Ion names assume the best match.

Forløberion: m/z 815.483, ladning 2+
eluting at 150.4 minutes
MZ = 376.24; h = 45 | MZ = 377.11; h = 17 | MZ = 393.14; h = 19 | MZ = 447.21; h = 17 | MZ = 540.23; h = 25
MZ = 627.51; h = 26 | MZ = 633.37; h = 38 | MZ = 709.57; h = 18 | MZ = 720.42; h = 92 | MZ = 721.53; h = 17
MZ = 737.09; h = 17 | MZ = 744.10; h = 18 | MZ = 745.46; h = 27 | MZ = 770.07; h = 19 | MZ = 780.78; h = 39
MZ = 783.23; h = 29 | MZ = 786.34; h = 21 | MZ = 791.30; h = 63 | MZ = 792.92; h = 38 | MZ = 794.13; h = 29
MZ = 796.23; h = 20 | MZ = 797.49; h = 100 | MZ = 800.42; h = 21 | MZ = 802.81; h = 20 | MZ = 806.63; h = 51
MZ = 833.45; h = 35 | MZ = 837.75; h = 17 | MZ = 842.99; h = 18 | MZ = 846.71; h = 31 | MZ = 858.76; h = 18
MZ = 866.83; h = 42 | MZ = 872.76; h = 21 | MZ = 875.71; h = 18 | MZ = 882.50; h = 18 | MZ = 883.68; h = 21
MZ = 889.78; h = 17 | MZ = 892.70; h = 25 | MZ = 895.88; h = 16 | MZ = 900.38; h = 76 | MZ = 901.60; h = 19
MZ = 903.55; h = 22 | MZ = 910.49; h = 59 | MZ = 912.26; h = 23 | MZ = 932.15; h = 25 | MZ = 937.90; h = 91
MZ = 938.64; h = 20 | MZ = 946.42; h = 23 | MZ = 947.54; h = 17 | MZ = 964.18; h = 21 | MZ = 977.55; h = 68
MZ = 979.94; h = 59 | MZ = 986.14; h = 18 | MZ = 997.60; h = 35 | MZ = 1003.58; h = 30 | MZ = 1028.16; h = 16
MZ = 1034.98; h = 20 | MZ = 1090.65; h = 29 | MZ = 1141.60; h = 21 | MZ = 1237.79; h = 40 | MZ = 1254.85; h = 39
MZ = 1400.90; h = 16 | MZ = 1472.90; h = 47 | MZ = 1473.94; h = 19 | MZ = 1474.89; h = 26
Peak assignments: 376.24 = y1 +K(tmt), 633.37 = y4 +GSI, 720.42 = y5 +S, 833.45 = y6 +L, 1003.58 = y8 +GL, 1090.65 = y9 +S, 1237.79 = y10 +F, 393.14 = b1 +(tmt)-Y, 540.23 = b2 +F, 797.49 = b5 +SGL, 910.49 = b6 +L, 997.60 = b7 +S, 1141.60 = b9 +GS, 882.50 = a6, 806.63 = prec-H2O(2+), 721.53 = y5 13C
Rank 1: (tmt)-YFSGLLSGSIK(tmt) (confident)
Mods: a TMT 6/10/11-plex tag on the N-terminus and a TMT 6/10/11-plex tag on K11; Molecular formula: C71[13C]8H126N14[15N]2O20; Theoretical neutral mass: 1628.9543 Da; Intensity explained: 33%; Bond coverage: 8 of 10; Source protein: Tensin-1 (TNS1, Q9HBL0); Position in protein: 293-303; Precursor neutral mass: 1628.951 Da; Specificity: one end was not made by the enzyme

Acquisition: The sample is from Homo sapiens. Digested with trypsin. Recorded with CID fragmentation (instrument: Orbitrap Fusion). MS2 resolution: low (0.5 m/z tolerance).